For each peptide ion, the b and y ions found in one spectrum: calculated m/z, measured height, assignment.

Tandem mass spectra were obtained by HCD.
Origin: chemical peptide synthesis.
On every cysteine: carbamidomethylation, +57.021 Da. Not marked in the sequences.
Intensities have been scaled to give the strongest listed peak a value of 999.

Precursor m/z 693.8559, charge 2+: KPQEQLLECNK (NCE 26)
147.113,140 (y1)
226.155,180 (b2)
261.156,180 (y2)
354.214,60 (b3)
421.186,290 (y3)
550.229,120 (y4)
611.315,70 (b5)
620.803,60 (b10++)
629.808,999 (y10++)
663.313,140 (y5)
724.399,180 (b6)
776.397,60 (y6)
837.483,280 (b7)
904.456,110 (y7)
966.525,360 (b8)
1033.498,150 (y8)
1126.556,220 (b9)
1161.557,210 (y9)
1240.599,90 (b10)
1258.610,440 (y10)

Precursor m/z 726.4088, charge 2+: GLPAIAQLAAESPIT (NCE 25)
120.066,80 (y1)
171.113,30 (b2)
233.150,60 (y2)
268.166,80 (b3)
330.202,999 (y3)
339.203,260 (b4)
417.234,649 (y4)
452.287,490 (b5)
523.324,210 (b6)
546.277,90 (y5)
617.314,320 (y6)
651.382,220 (b7)
688.351,250 (y7)
764.466,320 (b8)
801.435,150 (y8)
835.504,350 (b9)
906.541,170 (b10)
929.494,90 (y9)
1000.531,200 (y10)
1035.583,290 (b11)
1113.615,40 (y11)
1122.615,370 (b12)
1219.668,20 (b13)
1332.752,30 (b14)

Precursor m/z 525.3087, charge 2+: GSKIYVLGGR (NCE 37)
145.061,20 (b2)
175.119,70 (y1)
232.140,20 (y2)
273.156,90 (b3)
289.162,100 (y3)
386.240,180 (b4)
402.246,180 (y4)
453.282,20 (y8++)
501.314,270 (y5)
549.303,20 (b5)
648.372,20 (b6)
664.378,999 (y6)
777.462,470 (y7)
905.557,20 (y8)

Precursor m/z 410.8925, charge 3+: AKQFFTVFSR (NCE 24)
175.119,70 (y1)
200.139,40 (b2)
205.113,50 (y3++)
254.648,30 (y4++)
262.151,150 (y2)
328.198,20 (b3)
362.195,30 (b6++)
409.219,999 (y3)
475.266,100 (b4)
508.288,370 (y4)
609.336,290 (y5)
622.335,60 (b5)
723.382,100 (b6)
822.451,20 (b7)

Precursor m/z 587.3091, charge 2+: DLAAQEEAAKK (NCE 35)
147.113,200 (y1)
229.118,999 (b2)
275.208,150 (y2)
300.155,589 (b3)
346.245,110 (y3)
371.193,110 (b4)
402.217,60 (y7++)
417.282,150 (y4)
437.735,180 (y8++)
473.254,360 (y9++)
499.251,20 (b5)
529.796,80 (y10++)
546.325,160 (y5)
628.294,20 (b6)
675.367,330 (y6)
803.426,320 (y7)
874.463,599 (y8)
945.500,529 (y9)

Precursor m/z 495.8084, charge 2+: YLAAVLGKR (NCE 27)
175.119,50 (y1)
277.155,430 (b2)
286.698,20 (y5++)
303.214,10 (y2)
322.216,30 (y6++)
348.192,180 (b3)
357.735,380 (y7++)
360.235,160 (y3)
414.277,190 (y8++)
419.229,90 (b4)
473.319,270 (y4)
518.297,70 (b5)
572.388,230 (y5)
631.381,20 (b6)
643.425,300 (y6)
714.462,999 (y7)
827.546,60 (y8)

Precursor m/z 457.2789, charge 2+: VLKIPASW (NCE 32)
205.097,629 (y1)
213.160,130 (b2)
292.129,669 (y2)
341.255,110 (b3)
351.203,20 (y6++)
363.166,40 (y3)
454.339,360 (b4)
460.219,999 (y4)
573.303,120 (y5)
622.429,60 (b6)
701.398,300 (y6)
709.461,70 (b7)
814.482,130 (y7)

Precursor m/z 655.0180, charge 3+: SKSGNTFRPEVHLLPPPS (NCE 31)
203.103,260 (y2)
216.134,70 (b2)
300.155,539 (y3)
397.208,999 (y4)
552.775,10 (b10++)
602.309,50 (b11++)
670.839,490 (b12++)
727.381,539 (b13++)
783.923,549 (b14++)
832.449,50 (b15++)
880.976,20 (b16++)
1104.543,10 (b10)
1203.612,20 (b11)

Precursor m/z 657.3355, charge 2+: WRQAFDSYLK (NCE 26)
147.113,666 (y1)
260.197,333 (y2)
510.292,999 (y4)
804.379,999 (b6)
1054.474,999 (b8)
1167.558,666 (b9)